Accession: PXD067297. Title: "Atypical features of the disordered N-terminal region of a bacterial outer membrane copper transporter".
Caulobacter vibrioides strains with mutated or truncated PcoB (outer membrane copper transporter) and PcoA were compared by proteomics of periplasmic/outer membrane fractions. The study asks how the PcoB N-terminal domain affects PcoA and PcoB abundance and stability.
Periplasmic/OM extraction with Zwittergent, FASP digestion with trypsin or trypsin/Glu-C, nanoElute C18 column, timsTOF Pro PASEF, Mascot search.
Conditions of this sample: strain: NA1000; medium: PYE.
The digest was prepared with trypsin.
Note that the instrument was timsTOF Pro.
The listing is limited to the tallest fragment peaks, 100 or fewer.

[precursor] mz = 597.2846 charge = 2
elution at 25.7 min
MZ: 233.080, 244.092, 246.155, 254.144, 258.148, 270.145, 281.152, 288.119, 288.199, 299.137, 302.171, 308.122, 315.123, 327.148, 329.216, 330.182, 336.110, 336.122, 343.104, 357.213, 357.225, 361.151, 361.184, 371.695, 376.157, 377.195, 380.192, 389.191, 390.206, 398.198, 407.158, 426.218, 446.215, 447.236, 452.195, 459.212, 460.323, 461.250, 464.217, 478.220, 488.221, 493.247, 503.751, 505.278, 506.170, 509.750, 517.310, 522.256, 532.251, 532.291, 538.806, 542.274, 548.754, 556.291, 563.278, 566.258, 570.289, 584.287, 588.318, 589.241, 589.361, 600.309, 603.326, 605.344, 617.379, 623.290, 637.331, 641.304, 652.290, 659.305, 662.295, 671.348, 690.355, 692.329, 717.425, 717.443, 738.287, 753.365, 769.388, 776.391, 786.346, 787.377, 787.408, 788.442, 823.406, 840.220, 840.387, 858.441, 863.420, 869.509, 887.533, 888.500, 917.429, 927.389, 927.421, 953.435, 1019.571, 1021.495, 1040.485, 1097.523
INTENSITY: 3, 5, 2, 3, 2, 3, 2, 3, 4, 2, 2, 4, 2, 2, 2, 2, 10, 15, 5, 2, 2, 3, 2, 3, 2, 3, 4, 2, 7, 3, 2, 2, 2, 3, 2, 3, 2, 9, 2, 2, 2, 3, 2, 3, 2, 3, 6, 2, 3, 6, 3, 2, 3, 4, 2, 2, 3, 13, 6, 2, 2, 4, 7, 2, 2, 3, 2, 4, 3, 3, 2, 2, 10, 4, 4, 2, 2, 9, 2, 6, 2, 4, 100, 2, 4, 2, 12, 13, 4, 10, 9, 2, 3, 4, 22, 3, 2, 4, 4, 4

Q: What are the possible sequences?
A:
- GDYAPSAAAWGK (99%)

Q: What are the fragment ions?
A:
302.171  y6^2
308.122  a3
336.122  b3
390.206  y3
407.158  b4
461.250  y4
532.291  y5
603.326  y6
690.355  y7
769.388  y8-18
786.346  b9-18
787.408  y8
858.441  y9
1021.495  y10

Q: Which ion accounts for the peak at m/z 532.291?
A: m/z 532.291 is labelled y5, which refers to the last 5 residues (AAWGK), charge 1+.

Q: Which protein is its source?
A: Probable lipid II flippase MurJ (mviN, A0A0H3C4E4), residues 431 to 442.

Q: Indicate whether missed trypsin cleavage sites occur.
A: No, none.

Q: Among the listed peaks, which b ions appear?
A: b3 and b4.